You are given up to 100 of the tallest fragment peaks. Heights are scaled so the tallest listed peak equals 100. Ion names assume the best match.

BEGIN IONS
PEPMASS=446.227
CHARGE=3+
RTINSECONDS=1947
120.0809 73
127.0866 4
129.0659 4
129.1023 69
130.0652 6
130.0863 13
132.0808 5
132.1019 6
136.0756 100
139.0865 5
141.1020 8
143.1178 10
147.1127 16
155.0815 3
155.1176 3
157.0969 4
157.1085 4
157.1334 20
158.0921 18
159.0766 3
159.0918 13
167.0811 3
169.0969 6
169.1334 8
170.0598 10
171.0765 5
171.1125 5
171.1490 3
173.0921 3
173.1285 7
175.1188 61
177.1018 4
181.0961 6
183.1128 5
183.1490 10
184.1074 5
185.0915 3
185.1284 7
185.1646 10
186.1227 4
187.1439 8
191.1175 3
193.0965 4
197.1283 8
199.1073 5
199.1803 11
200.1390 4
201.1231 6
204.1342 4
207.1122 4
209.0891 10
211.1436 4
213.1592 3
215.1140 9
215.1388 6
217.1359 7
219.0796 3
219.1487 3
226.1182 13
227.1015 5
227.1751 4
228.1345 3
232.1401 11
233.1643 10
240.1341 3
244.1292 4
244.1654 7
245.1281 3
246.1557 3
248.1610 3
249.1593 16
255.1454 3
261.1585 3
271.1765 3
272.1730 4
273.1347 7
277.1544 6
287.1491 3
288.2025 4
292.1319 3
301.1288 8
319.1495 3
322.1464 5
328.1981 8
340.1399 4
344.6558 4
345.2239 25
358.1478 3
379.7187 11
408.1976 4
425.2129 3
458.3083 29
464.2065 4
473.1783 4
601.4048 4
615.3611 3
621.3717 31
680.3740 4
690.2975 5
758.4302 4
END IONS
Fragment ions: y1 = 175.1188; y2 = 232.1401; y3 = 345.2239; y4 = 458.3083; y5 = 621.3717; y6 = 758.4302; y6^2 = 379.7187; b2 = 244.1292; y1-18 = 157.1085; y1-17 = 158.0921; y2-17 = 215.1140; y3-17 = 328.1981; b2-18 = 226.1182; b2-17 = 227.1015; b3-18^2 = 171.0765; internal-GYH = 358.1478; internal-DGYH = 473.1783; Y immonium = 136.0756
Leading candidate: DKDGYHYILGR - 0.95
Modified residues: none
Molecular formula: C60H89N17O18
Backbone bonds with an ion: 7 of 10
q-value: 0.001
Measured neutral mass: 1335.659 Da
Stretches of unproven order: D1-K2, D3-Y5

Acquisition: Recorded for this sample: organism: wastewater treatment plant microbial community; extract: total protein, tryptic peptides. Digestion: trypsin. Instrument used: Q Exactive Plus. Fragmentation used: HCD.